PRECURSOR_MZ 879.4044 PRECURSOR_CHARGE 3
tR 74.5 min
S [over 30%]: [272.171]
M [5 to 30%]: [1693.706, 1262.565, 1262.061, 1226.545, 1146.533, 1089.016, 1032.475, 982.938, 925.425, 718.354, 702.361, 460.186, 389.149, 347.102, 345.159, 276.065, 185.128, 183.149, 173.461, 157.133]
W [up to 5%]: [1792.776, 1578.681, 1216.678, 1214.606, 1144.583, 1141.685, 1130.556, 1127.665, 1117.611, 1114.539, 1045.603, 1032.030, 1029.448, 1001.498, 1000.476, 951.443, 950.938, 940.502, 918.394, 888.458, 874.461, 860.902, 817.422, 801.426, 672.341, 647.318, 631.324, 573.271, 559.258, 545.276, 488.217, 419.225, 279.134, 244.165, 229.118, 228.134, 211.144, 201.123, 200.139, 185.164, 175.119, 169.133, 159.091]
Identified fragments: y_1 (175.12), y_2 (272.17), y_5 (631.32), y_6 (702.36), y_7 (801.43), y_10 (1130.56), y_15++ (860.90), y_16++ (925.43), y_17++ (982.94), y_18++ (1032.48), y_19++ (1089.02), y_20++ (1146.53), y_21++ (1226.55), y_22++ (1262.06), b_2 (185.13), b_3 (345.16), b_4 (460.19), b_5 (573.27), b_6 (672.34), b_16++ (918.39), y_17-CH4SO++ (950.94), y_18-CH4SO++ (1000.48), a_2 (157.13), a_5 (545.28), internal DL-CO (201.12), internal DL (229.12), internal C[+57.0215]D (276.07), internal AC[+57.0215]D (347.10), internal C[+57.0215]DL (389.15), internal C[+57.0215]DLV (488.22), y_17-CH4SO++ isotope (951.44), y_22++ isotope (1262.57)
Leading candidate: IAC[+57.0215]DLVDEGM[+15.9949]RTEEEAVAMIDPR (90%) or IAC[+57.0215]DLVDEGMRTEEEAVAM[+15.9949]IDPR (10%)
Too few site-determining ions to place the modification firmly.
Modified residues: carbamidomethylation on C3 and oxidation on M10
Formula: C107H178N30O41S3
Mass error: -0.5 ppm
Matched intensity: 70%
Backbone bonds with an ion: 14 of 22
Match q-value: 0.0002

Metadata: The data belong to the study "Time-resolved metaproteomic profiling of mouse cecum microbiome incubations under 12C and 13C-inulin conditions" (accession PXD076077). Proteolysis was carried out with trypsin. Instrument: Orbitrap Fusion, HCD.